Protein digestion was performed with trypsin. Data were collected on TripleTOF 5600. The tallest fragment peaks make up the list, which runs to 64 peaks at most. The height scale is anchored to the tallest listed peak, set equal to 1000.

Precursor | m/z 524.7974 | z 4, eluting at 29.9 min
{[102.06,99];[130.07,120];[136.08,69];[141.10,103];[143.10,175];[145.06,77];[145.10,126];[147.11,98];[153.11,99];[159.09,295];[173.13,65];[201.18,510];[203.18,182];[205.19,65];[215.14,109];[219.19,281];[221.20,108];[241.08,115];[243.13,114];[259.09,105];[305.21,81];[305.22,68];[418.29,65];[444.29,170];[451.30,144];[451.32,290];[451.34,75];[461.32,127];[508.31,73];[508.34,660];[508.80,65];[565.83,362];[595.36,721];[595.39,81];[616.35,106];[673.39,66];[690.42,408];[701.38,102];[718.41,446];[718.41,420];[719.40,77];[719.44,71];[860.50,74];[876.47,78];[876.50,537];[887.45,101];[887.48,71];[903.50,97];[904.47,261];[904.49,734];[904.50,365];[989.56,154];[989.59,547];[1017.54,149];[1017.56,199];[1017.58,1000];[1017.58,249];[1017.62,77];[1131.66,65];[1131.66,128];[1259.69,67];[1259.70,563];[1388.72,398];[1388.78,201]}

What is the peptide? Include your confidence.
- (itraq8)-RQEWLLEELSGK(itraq8)	confident

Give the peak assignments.
145.06 (internal-SG); 159.09 (imm. W); 215.14 (internal-LE-CO); 241.08 (internal-EE-H2O); 243.13 (internal-LE); 259.09 (internal-EE); 451.32 (y1); 461.32 (b1); 508.34 (y2); 565.83 (b6++); 595.36 (y3); 690.42 (a3); 701.38 (b3-NH3); 718.41 (b3); 876.50 (a4); 887.45 (b4-NH3); 904.49 (b4); 989.59 (a5); 1017.58 (b5); 1259.70 (b7); 1388.72 (b8)

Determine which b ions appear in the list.
b1, b3, b4, b5, b6, b7 and b8.

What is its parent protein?
phosphoenolpyruvate carboxylase (Ahy_A07g037253, A0A445CI83), residues 505 to 516 (other genes whose proteins hold it: 2).

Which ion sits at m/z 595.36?
m/z 595.36 is y3: the last 3 residues (SGK), charge 1+.

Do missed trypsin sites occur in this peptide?
No cut occurred after R1, so the count is 1.